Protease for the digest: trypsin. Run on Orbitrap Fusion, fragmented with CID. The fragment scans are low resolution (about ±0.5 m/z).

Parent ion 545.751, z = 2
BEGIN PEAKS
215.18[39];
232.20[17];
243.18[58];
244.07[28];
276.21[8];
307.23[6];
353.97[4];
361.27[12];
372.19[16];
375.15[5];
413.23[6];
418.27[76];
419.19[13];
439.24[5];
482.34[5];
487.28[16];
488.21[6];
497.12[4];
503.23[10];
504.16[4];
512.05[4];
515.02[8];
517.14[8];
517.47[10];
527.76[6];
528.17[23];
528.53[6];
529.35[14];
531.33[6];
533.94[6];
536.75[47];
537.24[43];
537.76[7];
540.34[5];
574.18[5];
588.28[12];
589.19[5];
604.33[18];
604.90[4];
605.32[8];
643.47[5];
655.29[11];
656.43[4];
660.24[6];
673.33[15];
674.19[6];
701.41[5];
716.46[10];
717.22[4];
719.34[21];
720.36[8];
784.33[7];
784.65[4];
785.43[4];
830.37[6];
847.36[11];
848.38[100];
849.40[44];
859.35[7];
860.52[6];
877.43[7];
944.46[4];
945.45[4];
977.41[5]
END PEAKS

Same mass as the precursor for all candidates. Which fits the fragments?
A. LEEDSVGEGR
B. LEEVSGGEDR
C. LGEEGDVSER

A: LEEDSVGEGR.

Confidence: very strong, 99%
Annotation: a2 215.18, y2 232.20, b2 243.18, y3 361.27, b3 372.19, y4 418.27, y4 M+1 419.19, b4 487.28, b4 M+1 488.21, y5 517.47, p-H2O²⁺ 536.75, b5 574.18, y6 604.33, b6-H2O 655.29, b6-H2O M+1 656.43, b6 673.33, b6 M+1 674.19, y7-H2O 701.41, y7 719.34, y7 M+1 720.36, y8-H2O 830.37, y8 848.38, y8 M+1 849.40, b8 859.35, y9 977.41